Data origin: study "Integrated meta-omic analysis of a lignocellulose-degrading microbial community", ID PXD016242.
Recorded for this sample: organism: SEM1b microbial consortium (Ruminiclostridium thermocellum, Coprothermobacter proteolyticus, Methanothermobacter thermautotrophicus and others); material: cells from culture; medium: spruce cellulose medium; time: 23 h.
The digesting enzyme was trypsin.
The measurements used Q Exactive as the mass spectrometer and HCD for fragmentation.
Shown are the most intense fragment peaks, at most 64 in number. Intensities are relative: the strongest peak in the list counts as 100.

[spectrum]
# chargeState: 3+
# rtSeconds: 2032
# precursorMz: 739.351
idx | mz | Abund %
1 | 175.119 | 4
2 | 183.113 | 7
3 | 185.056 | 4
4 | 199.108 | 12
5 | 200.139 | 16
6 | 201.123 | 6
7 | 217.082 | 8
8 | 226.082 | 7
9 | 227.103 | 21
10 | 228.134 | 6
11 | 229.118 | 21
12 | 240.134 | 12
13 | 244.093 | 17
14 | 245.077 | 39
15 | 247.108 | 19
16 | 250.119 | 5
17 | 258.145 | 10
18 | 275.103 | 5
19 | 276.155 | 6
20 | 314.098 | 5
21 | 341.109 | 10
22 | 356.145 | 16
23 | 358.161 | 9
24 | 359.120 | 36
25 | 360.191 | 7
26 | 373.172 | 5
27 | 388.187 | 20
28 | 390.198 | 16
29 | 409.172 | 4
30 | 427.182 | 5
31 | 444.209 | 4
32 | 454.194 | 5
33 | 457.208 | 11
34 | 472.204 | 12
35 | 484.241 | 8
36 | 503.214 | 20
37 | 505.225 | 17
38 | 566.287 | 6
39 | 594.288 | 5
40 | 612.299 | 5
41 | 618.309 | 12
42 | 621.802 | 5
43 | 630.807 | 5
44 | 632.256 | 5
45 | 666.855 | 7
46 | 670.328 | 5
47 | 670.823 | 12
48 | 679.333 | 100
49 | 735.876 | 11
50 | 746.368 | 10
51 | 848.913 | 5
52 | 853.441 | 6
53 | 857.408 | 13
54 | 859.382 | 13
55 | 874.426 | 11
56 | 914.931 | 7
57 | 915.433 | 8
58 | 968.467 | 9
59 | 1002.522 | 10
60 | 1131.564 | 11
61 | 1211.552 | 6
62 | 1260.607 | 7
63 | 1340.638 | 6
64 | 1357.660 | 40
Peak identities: y2 +EK at 276.155 | y3 +N at 390.198 | y4 +D at 505.225 | y5 +L at 618.309 | y6 +Q at 746.368 | y7 +Q at 874.426 | y8 +K at 1002.522 | y9 +E at 1131.564 | y9(2+) at 566.287 | y10 +E at 1260.607 | y10(2+) at 630.807 | y11 +P at 1357.660 | y11(2+) at 679.333 | y12(2+) +I at 735.876 | y15(2+) +DEN at 914.931 | b2 +(pyro)-QY at 275.103 | b3 +L at 388.187 | b4 +D at 503.214 | b5 +E at 632.256 | b7 +NI at 859.382 | y2-H2O at 258.145 | y3-NH3 at 373.172 | y10-H2O(2+) at 621.802 | y11-NH3 at 1340.638 | y11-H2O(2+) at 670.328 | y11-NH3(2+) at 670.823 | y14-NH3(2+) at 848.913 | a2 at 247.108 | a3 at 360.191 | internal PE-CO at 199.108 | internal NI-CO at 200.139 | internal LD-CO at 201.123 | internal DE-CO at 217.082 | internal EN-H2O at 226.082 | internal PE at 227.103 | internal NI at 228.134 | internal LD at 229.118 | internal EN at 244.093 | internal DE at 245.077 | internal DEN-H2O at 341.109 | internal PEE at 356.145 | internal LDE at 358.161 | internal DEN at 359.120 | internal LDEN at 472.204 | internal PEEK at 484.241 | internal PEEKQ at 612.299 | y15(2+)+i at 915.433
Possible sequences:
#1 (pyro)-QYLDENIPEEKQQLDNEK	confident
Modified residues: cyclisation to pyroglutamate on the N-terminus
Chemical formula: C95H146N24O37
Calculated mass: 2215.0281 Da
Share of listed intensity explained: 85%
Cleavages seen: 15 of 17
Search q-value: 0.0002
Neutral mass: 2215.031 Da
Order taken from the database: Q1-Y2, E17-K18